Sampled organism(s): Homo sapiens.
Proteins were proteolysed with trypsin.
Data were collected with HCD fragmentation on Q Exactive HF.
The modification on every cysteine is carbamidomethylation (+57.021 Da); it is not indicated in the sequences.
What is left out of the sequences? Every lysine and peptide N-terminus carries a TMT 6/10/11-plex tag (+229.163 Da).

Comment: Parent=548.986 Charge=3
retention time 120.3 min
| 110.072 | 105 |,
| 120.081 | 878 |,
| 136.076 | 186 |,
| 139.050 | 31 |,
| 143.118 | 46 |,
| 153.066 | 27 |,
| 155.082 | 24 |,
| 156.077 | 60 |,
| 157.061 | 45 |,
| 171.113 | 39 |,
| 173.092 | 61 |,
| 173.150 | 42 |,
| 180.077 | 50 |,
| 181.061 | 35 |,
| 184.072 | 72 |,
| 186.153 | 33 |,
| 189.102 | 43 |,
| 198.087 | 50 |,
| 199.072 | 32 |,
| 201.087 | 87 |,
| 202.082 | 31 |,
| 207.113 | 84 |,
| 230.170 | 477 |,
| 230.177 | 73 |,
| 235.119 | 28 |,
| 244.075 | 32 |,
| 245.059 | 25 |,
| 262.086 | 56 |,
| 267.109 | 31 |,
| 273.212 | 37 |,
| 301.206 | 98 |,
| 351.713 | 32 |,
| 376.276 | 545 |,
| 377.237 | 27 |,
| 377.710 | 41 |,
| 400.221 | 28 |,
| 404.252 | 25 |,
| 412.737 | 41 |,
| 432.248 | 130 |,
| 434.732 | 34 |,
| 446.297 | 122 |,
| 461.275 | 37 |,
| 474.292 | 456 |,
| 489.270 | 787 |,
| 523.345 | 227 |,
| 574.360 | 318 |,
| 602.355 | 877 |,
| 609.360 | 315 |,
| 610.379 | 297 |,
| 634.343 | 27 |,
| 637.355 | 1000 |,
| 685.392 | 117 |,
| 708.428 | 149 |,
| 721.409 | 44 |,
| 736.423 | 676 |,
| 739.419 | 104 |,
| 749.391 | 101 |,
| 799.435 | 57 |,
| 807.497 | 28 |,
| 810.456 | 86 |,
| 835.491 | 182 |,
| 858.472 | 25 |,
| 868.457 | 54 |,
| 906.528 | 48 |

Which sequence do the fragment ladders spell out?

Precursor (3+) at m/z 548.986: neutral mass 1643.936 Da.

Start at 19.018 (water plus a proton) and follow the y series from the C-terminus:
y1 376.276: +357.258 = K(+229.16)
y2 523.345: +147.069 = F
y3 610.379: +87.034 = S
y4 739.419: +129.040 = E
y5 810.456: +71.037 = A
Spacing between the final y ion and MH+: 834.49 = residues left unassigned

b series, N-terminal residue first, counted from a proton (1.007):
b2 474.292: +473.285 = maybe F + P, or L/I + M, after taking off the terminal +229.16; order not shown
b3 637.355: +163.063 = Y
b4 736.423: +99.068 = V
b5 835.491: +99.068 = V
b6 906.528: +71.037 = A

These steps get as far as [473.285]YVVAESFK, leaving the gaps open.

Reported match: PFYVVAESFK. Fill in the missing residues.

473.285: [TMT6plex]-PF, 473.284 by calculation
Total: 1643.933 Da calculated, 1643.936 Da from the precursor.

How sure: 0.99
Assigned peaks: y1 (376.276), y2 (523.345), y3 (610.379), y4 (739.419), y5 (810.456), b2 (474.292), b3 (637.355), b4 (736.423), b5 (835.491), b6 (906.528), y4-H2O (721.409), a2 (446.297), a3 (609.360), a4 (708.428), a5 (807.497), internal VA-CO (143.118), internal VA (171.113), internal AE-CO (173.092), internal AE (201.087), imm(F) (120.081), imm(Y) (136.076), cleaved tag (230.170)